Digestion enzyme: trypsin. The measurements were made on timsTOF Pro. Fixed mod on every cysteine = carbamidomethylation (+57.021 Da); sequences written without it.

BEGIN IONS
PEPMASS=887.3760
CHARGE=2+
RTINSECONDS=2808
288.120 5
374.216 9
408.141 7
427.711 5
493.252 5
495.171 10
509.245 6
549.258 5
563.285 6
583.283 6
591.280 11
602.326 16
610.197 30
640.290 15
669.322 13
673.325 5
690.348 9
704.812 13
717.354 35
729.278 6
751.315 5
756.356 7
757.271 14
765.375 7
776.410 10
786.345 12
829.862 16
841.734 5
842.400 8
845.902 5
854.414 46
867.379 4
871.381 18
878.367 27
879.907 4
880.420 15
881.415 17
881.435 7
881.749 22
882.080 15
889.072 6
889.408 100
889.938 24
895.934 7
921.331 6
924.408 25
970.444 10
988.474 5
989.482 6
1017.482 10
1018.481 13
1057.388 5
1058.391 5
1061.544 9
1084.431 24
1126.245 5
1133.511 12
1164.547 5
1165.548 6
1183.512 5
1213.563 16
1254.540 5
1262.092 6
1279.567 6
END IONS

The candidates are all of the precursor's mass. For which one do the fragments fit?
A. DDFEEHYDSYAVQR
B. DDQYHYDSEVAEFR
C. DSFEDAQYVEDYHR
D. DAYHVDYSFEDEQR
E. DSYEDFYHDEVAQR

The answer is DSYEDFYHDEVAQR, option E. b and y ions with a match: 1 for A, 1 for B, 2 for C, 1 for D and 17 for E.

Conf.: 99%
Peaks accounted for: 374.216 y_3 | 408.141 internal-YED | 427.711 y_7(2+) | 495.171 b_4 | 509.245 y_8(2+) | 602.326 y_5 | 610.197 b_5 | 640.290 y_10(2+) | 704.812 y_11(2+) | 717.354 y_6 | 729.278 a_6 | 757.271 b_6 | 786.345 y_12(2+) | 829.862 y_13(2+) | 854.414 y_7 | 878.367 prec-H2O(2+) | 1017.482 y_8 | 1057.388 b_8 | 1058.391 b_8 13C | 1164.547 y_9 | 1165.548 y_9 13C | 1279.567 y_10